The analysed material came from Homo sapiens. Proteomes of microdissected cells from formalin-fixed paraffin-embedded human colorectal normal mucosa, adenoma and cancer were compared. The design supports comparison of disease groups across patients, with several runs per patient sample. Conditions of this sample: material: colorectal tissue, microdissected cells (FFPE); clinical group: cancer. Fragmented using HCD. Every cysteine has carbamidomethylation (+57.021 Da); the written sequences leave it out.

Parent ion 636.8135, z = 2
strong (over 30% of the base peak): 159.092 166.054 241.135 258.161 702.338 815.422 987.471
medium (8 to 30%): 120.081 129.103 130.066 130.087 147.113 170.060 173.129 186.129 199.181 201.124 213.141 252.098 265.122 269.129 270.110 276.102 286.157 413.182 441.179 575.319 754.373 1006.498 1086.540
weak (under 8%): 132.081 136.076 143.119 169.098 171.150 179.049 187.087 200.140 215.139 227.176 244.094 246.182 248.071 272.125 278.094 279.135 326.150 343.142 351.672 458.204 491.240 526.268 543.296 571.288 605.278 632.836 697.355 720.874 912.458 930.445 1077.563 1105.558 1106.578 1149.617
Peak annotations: {"y1": 179.049, "y4": 491.240, "y6": 702.338, "y6^2+": 351.672, "y7": 815.422, "y8": 930.445, "y9": 987.471, "y10": 1086.540, "b2": 286.157, "b4": 458.204, "b5": 571.288, "a2": 258.161, "a5": 543.296, "int(VGD)": 272.125, "imm(W)": 159.092}
Putative peptide: WVGDLPNGRVC (99%)
Modifications: only the fixed ones | Chemical formula: C55H85N17O16S | Intensity explained: 47% | Cleavages seen: 7 of 10 | Source protein: Mucin-like protein 1 (MUCL1, Q96DR8) | Observed mass: 1271.612 Da